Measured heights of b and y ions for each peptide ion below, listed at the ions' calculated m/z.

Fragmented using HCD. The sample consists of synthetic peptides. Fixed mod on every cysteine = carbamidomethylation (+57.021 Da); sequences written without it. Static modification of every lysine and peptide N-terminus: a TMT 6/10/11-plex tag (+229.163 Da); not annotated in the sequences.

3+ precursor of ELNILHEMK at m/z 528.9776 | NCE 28
359.213,2.0% = b_1|376.276,22.0% = y_1|387.212,100.0% = y_4^2|443.755,11.0% = y_5^2
472.297,4.0% = b_2|475.287,58.0% = b_6^2|500.297,2.0% = y_6^2|507.316,62.0% = y_2
539.808,68.0% = b_7^2|586.340,38.0% = b_3|605.329,7.0% = b_8^2|636.359,73.0% = y_3
699.424,56.0% = b_4|773.418,41.0% = y_4|812.508,59.0% = b_5|886.502,3.0% = y_5

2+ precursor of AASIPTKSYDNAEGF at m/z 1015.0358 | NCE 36
166.086,3.0% = y_1|223.108,3.0% = y_2|301.207,40.0% = b_1|372.244,35.0% = b_2
459.276,100.0% = b_3|564.363,14.0% = b_7^2|572.361,53.0% = b_4|607.879,11.0% = b_8^2
669.413,1.0% = b_5|689.411,5.0% = b_9^2|746.924,53.0% = b_10^2|770.461,3.0% = b_6
803.946,25.0% = b_11^2|839.464,12.0% = b_12^2|903.986,14.0% = b_13^2|932.496,6.0% = b_14^2
1259.611,2.0% = y_9|1360.658,2.0% = y_10|1457.711,19.0% = y_11|1570.795,1.0% = y_12

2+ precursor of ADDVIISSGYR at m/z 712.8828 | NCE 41
175.119,41.0% = y_1|301.207,8.0% = b_1|338.182,6.0% = y_2|395.204,8.0% = y_3
416.234,20.0% = b_2|482.236,6.0% = y_4|531.261,100.0% = b_3|569.268,10.0% = y_5
630.330,63.0% = b_4|682.352,9.0% = y_6|743.414,46.0% = b_5|795.436,8.0% = y_7
856.498,10.0% = b_6|894.504,30.0% = y_8|943.530,4.0% = b_7|1009.531,16.0% = y_9
1124.558,5.0% = y_10

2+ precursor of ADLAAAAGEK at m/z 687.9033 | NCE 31
301.207,21.0% = b_1|376.276,42.0% = y_1|416.234,100.0% = b_2|505.318,11.0% = y_2
529.318,41.0% = b_3|562.340,38.0% = y_3|600.355,43.0% = b_4|633.377,47.0% = y_4
671.393,43.0% = b_5|704.414,43.0% = y_5|742.430,38.0% = b_6|775.451,37.0% = y_6
813.467,26.0% = b_7|846.488,30.0% = y_7|870.488,6.0% = b_8|959.572,40.0% = y_8
999.531,13.0% = b_9

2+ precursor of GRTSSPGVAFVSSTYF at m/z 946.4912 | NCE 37
166.086,3.0% = y_1|287.192,1.0% = b_1|329.150,18.0% = y_2|443.293,3.0% = b_2
486.277,24.0% = b_8^2|521.796,81.0% = b_9^2|544.340,1.0% = b_3|595.330,100.0% = b_10^2
631.372,6.0% = b_4|644.864,49.0% = b_11^2|688.380,32.0% = b_12^2|718.405,8.0% = b_5
731.896,11.0% = b_13^2|782.420,6.0% = b_14^2|863.952,2.0% = b_15^2|872.479,4.0% = b_7
971.547,7.0% = b_8|1042.584,14.0% = b_9|1189.653,11.0% = b_10|1288.721,3.0% = b_11
1375.753,1.0% = b_12|1462.785,1.0% = b_13|1563.833,1.0% = b_14

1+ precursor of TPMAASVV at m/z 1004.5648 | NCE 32
217.155,1.0% = y_2|331.218,100.0% = b_1|428.271,1.0% = b_2|446.261,1.0% = y_5
559.311,36.0% = b_3|630.348,57.0% = b_4|674.354,20.0% = y_7|701.385,49.0% = b_5
788.417,54.0% = b_6|887.486,23.0% = b_7

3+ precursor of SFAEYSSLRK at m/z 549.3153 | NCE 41
266.692,2.5% = y_2^2|317.202,23.5% = b_1|366.750,3.7% = y_4^2|376.276,55.6% = y_1
410.266,3.7% = y_5^2|464.271,34.6% = b_2|491.798,30.9% = y_6^2|532.377,2.5% = y_2
535.308,51.9% = b_3|556.319,2.5% = y_7^2|591.838,11.1% = y_8^2|635.835,8.6% = b_9^2
664.350,100.0% = b_4|732.493,3.7% = y_4|819.525,6.2% = y_5|827.414,19.8% = b_5
914.446,12.3% = b_6|982.588,8.6% = y_6|1001.478,7.4% = b_7|1111.631,6.2% = y_7
1114.562,4.9% = b_8|1182.668,6.2% = y_8

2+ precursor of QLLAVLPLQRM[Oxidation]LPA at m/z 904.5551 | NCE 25
187.108,18.0% = y_2|300.192,8.0% = y_3|358.229,41.0% = b_1|471.313,44.0% = b_2
584.397,58.0% = b_3|655.434,39.0% = b_4|754.502,53.0% = b_5|754.963,9.0% = b_11^2
811.505,100.0% = b_12^2|860.031,60.0% = b_13^2|867.586,91.0% = b_6|941.524,73.0% = y_8
1054.608,48.0% = y_9|1153.676,16.0% = y_10|1224.713,30.0% = y_11|1337.797,15.0% = y_12
1450.881,11.0% = y_13

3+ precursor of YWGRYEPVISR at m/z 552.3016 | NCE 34
175.119,42.0% = y_1|262.151,7.0% = y_2|286.182,16.0% = y_5^2|375.235,11.0% = y_3
393.234,12.0% = b_1|396.721,30.0% = b_4^2|474.303,6.0% = y_4|478.253,5.0% = b_5^2
510.285,1.0% = y_8^2|538.796,3.0% = y_9^2|542.774,77.0% = b_6^2|571.356,100.0% = y_5
579.313,10.0% = b_2|591.301,13.0% = b_7^2|631.836,10.0% = y_10^2|636.334,8.0% = b_3
640.835,38.0% = b_8^2|697.377,21.0% = b_9^2|700.399,8.0% = y_6|740.893,19.0% = b_10^2
863.462,13.0% = y_7